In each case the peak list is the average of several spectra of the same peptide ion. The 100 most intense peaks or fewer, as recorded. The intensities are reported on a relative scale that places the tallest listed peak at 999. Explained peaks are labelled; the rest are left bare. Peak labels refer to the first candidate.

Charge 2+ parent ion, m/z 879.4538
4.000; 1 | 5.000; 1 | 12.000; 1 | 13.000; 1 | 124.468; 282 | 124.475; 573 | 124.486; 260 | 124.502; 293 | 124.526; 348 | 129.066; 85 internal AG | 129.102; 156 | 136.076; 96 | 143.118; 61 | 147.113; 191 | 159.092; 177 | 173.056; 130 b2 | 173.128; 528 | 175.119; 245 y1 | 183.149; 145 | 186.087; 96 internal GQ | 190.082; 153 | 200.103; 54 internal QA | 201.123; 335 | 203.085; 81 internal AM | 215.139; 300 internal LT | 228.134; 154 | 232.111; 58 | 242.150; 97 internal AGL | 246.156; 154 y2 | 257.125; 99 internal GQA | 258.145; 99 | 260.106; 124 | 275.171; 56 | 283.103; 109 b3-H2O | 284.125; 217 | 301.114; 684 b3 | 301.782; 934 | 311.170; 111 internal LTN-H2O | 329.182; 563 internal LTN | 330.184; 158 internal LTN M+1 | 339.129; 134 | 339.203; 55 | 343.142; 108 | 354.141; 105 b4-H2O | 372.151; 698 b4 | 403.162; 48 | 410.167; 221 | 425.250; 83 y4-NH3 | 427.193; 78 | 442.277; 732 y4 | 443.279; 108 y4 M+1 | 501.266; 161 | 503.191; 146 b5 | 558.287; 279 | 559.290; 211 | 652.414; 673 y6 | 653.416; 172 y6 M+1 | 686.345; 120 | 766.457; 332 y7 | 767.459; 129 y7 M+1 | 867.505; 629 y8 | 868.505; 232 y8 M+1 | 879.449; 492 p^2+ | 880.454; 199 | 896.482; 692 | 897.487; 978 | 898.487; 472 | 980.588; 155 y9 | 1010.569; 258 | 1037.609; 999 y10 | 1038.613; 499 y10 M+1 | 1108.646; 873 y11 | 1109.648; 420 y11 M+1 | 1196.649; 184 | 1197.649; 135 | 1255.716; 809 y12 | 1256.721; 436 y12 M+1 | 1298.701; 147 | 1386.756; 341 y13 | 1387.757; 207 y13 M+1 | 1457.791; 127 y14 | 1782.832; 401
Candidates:
1) DGQAMFAGLTNPLPVAR: 99%
PTMs: none
Formula: C77H124N22O23S
Calculated monoisotopic mass: 1756.8930 Da
Explained intensity: 55%
Bonds covered: 13 of 16
Protein: Bifunctional protein TrpGD (trpGD, P00904)
Residues: 115-131
Taxon: Escherichia coli

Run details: Biological source: Escherichia coli. Fragmentation by HCD.